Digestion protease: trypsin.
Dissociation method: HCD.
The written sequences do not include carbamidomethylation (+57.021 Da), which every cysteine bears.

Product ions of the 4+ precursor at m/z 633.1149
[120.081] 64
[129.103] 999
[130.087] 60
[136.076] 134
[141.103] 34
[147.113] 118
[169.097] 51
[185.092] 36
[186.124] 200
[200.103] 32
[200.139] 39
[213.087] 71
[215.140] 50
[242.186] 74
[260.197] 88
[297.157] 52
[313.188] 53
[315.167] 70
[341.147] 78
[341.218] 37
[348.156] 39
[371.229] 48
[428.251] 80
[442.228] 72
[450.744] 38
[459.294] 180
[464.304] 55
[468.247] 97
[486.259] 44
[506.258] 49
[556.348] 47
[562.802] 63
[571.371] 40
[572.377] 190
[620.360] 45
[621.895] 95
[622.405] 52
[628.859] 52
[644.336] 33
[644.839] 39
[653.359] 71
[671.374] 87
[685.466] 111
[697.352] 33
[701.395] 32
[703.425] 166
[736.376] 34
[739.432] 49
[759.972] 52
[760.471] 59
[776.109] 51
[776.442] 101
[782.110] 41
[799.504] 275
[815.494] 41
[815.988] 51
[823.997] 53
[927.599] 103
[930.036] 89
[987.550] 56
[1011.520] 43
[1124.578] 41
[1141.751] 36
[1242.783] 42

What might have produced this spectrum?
{"GKELKDPDQLYTTLKNLLAQIK": 0.99}

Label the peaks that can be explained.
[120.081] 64 ?
[129.103] 999 y1-H2O
[130.087] 60 y1-NH3
[136.076] 134 imm. Y
[141.103] 34 ?
[147.113] 118 y1
[169.097] 51 b2-NH3
[185.092] 36 int DP-CO
[186.124] 200 b2
[200.103] 32 int AQ
[200.139] 39 ?
[213.087] 71 int DP
[215.140] 50 int TL
[242.186] 74 y2-H2O
[260.197] 88 y2
[297.157] 52 b3-H2O
[313.188] 53 int LAQ
[315.167] 70 b3
[341.147] 78 int PDQ
[341.218] 37 int NLL
[348.156] 39 ?
[371.229] 48 y3-NH3
[428.251] 80 b4
[442.228] 72 b8(2+)
[450.744] 38 ?
[459.294] 180 y4
[464.304] 55 y8(2+)
[468.247] 97 ?
[486.259] 44 int ELKD
[506.258] 49 b9(2+)
[556.348] 47 b5
[562.802] 63 b10(2+)
[571.371] 40 y10(2+)
[572.377] 190 y5
[620.360] 45 y16(3+)
[621.895] 95 y11(2+)
[622.405] 52 ?
[628.859] 52 precursor-NH3(4+)
[644.336] 33 b11(2+)
[644.839] 39 b11(2+) iso1
[653.359] 71 b17(3+)
[671.374] 87 b6
[685.466] 111 y6
[697.352] 33 ?
[701.395] 32 y18(3+)
[703.425] 166 y12(2+)
[736.376] 34 b13-H2O(2+)
[739.432] 49 ?
[759.972] 52 y13(2+)
[760.471] 59 y13(2+) iso1
[776.109] 51 ?
[776.442] 101 ?
[782.110] 41 y20(3+)
[799.504] 275 y7
[815.494] 41 ?
[815.988] 51 ?
[823.997] 53 y14(2+)
[927.599] 103 y8
[930.036] 89 y16(2+)
[987.550] 56 y17(2+)
[1011.520] 43 b9
[1124.578] 41 ?
[1141.751] 36 ?
[1242.783] 42 y11